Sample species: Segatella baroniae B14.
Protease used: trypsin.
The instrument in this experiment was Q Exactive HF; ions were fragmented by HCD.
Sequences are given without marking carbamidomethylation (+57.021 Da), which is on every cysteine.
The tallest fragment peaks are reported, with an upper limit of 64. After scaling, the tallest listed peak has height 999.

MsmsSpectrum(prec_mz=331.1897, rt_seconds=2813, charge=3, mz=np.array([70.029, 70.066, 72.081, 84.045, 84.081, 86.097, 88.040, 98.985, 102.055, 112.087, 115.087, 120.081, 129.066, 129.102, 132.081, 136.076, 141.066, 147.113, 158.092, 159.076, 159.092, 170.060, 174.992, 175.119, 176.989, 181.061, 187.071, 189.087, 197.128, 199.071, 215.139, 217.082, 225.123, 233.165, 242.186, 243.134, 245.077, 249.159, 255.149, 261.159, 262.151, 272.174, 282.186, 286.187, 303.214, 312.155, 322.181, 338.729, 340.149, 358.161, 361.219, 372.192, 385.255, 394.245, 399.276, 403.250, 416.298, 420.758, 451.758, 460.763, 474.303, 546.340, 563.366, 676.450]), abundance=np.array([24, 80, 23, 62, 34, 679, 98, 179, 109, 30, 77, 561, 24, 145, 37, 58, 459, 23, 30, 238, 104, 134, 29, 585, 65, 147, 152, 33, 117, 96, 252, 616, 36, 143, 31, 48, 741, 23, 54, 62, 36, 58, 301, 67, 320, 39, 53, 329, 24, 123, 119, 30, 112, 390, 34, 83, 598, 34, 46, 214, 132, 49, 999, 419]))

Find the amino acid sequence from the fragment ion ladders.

The 3+ precursor at m/z 331.1897 corresponds to a neutral mass of 990.547 Da.

Here is the y series, read from the C-terminus and starting from water plus a proton (19.018):
y1 175.119: +156.101 = R
y2 303.214: +128.095 = K
y3 416.298: +113.084 = L/I
y4 563.366: +147.068 = F
y5 676.450: +113.084 = L/I
Delta (MH+ - last y): 315.10 = possibly E + W (order not shown)

What the steps support is <gap 315.10>LFLKR; they leave the rest open. Read L as L or I.

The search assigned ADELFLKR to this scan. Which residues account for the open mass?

315.10 = ADE (calculated 315.107)
Calculated mass 990.550 Da; observed 990.547 Da.

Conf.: 99%
Explained peaks: y4 = 563.37, internal DE = 245.08, Imm-L/I = 86.10, internal DE-CO = 217.08, y3 = 416.30, y1 = 175.12, Imm-F = 120.08, y5 = 676.45, y6-H2O^2 = 394.25, y5^2 = 338.73, y2 = 303.21, y4^2 = 282.19, internal EL-CO = 215.14, a2 = 159.08, y7^2 = 460.76, b2 = 187.07, internal LF-CO = 233.17, internal DEL = 358.16, Imm-E = 102.06, Imm-D = 88.04, y6^2 = 403.25, y2-NH3 = 286.19, internal LF = 261.16, Imm-E-H2O = 84.05, y4-NH3 = 546.34, internal EL = 243.13, y7-H2O^2 = 451.76, internal EL-H2O = 225.12, Imm-K-NH3 = 84.08, y3-NH3 = 399.28, internal LK = 242.19, Imm-R-NH3 = 112.09, y1-NH3 = 158.09, internal DEL-H2O = 340.15